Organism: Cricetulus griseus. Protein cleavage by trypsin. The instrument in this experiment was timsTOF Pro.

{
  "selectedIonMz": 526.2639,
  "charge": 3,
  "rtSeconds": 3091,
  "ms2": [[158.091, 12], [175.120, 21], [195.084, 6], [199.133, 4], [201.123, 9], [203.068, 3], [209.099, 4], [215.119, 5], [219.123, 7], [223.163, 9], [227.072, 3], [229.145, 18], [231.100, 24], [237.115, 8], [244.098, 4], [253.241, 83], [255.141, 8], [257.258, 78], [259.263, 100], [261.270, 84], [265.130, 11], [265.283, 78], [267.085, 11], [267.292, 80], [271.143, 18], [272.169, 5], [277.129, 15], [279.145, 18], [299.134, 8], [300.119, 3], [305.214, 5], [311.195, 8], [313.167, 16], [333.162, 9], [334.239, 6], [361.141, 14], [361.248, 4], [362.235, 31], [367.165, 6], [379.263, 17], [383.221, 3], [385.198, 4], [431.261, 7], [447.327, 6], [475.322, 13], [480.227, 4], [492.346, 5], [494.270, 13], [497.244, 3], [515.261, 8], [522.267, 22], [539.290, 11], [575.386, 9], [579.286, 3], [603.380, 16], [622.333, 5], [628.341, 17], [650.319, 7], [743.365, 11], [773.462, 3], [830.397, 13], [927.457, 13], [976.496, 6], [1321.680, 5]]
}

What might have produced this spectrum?
1. (tmtpro)-GC(cam)QPSDIENPR: firm

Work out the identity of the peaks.
b1 at 362.235, b2 at 522.267, y1 at 175.120, y5 at 628.341, a2 at 494.270, y7 at 830.397, y8 at 927.457, y1-NH3 at 158.091, y6 at 743.365, y2-NH3 at 255.141, y4 at 515.261, b3 at 650.319, a1 at 334.239, cleaved tag at 305.214, a3 at 622.333, y2 at 272.169, y4-H2O at 497.244

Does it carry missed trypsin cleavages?
No missed cleavages.